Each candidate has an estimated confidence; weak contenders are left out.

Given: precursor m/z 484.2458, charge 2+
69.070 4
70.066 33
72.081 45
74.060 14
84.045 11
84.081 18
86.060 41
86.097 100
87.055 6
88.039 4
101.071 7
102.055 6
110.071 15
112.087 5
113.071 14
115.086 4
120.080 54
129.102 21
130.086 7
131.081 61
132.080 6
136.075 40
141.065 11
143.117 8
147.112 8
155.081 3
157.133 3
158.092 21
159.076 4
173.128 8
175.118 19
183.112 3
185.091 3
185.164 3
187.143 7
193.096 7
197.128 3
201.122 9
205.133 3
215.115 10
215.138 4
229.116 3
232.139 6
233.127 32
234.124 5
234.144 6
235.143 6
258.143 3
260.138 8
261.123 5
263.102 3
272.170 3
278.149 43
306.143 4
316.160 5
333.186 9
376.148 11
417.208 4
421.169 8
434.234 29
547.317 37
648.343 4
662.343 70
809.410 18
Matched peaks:
  175.118 y1+ +R
  232.139 y2+ +G
  333.186 y3+ +T
  434.234 y4+ +T
  547.317 y5+ +I
  662.343 y6+ +D
  809.410 y7+ +F
  159.076 b1+ +(cam)-T
  306.143 b2+ +F
  421.169 b3+ +D
  158.092 y1-NH3+
  215.115 y2-NH3+
  316.160 y3-NH3+
  417.208 y4-NH3+
  131.081 a1+
  278.149 a2+
  187.143 int(IT-CO)
  197.128 int(IT-H2O)
  201.122 int(DI-CO)
  215.138 int(IT)
  229.116 int(DI)
  263.102 int(FD)
  74.060 immonium T
  86.097 immonium L/I
  88.039 immonium D
  112.087 immonium R-NH3
  120.080 immonium F
Assignment: (cam)-TFDITTGR, 85%
Mods: carbamidomethylation on the N-terminus
Chemical formula: C41H66N12O15
Cleavages seen: 7 of 7
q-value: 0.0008
Precursor neutral mass: 966.477 Da
Order not fixed by the main ion series: none

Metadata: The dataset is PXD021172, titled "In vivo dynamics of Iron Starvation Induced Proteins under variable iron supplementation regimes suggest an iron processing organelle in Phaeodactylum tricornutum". The sample was obtained from Phaeodactylum tricornutum. Experimental condition: material: cells. For digestion, trypsin was used. MS used: Q Exactive Plus.